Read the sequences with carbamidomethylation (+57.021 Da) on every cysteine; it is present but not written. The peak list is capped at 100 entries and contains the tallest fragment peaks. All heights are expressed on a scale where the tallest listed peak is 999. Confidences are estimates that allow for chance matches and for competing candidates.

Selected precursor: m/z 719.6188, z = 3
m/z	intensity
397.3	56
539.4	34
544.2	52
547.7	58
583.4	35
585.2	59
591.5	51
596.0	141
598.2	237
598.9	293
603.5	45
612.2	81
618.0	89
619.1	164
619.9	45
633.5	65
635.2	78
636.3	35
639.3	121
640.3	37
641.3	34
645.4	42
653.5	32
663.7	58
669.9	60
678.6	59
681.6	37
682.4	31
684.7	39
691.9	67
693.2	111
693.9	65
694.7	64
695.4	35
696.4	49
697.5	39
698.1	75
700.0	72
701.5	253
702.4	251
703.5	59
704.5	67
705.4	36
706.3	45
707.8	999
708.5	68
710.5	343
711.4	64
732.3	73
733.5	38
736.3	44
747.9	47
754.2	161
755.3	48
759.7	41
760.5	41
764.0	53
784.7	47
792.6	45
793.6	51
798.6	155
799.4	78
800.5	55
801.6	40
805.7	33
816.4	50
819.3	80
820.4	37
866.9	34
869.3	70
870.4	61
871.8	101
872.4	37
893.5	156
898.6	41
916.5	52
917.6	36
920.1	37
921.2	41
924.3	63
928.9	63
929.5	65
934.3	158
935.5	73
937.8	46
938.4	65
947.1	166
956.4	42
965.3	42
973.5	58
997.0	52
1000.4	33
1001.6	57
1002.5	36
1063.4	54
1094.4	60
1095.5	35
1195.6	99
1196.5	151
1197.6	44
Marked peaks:
y3 397.3
y4 544.2
b11^2+ 612.2
b6 639.3
b6 isotope 640.3
y12-H2O^2+ 693.2
y6 732.3
y6 isotope 733.5
b7 754.2
b7 isotope 755.3
b15-H2O^2+ 798.6
y7 819.3
y7 isotope 820.4
b16-H2O^2+ 871.8
y8 934.3
y17^2+ 947.1
b9 965.3
y9 1063.4
b10 1094.4
b10 isotope 1095.5
Call: TYGSDDDPNEEDSSTFSYK, 0.99
Modified residues: none | Formula: C90H125N21O41 | Error: +0.2 ppm | Share of listed intensity explained: 20% | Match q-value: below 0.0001 | Observed mass: 2155.835 Da | Order not shown by the fragments: T1-Y2, G3-D6, P8-N9, S14-T15, S17-K19

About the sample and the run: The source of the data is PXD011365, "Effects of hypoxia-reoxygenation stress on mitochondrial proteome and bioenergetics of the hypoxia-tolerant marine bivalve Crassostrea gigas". Sampled organism(s): Magallana gigas. Sample details: material: gill mitochondria; extract: phosphoprotein-enriched mitochondrial proteins. Digested with trypsin. Fragment m/z values are accurate only to about 0.5.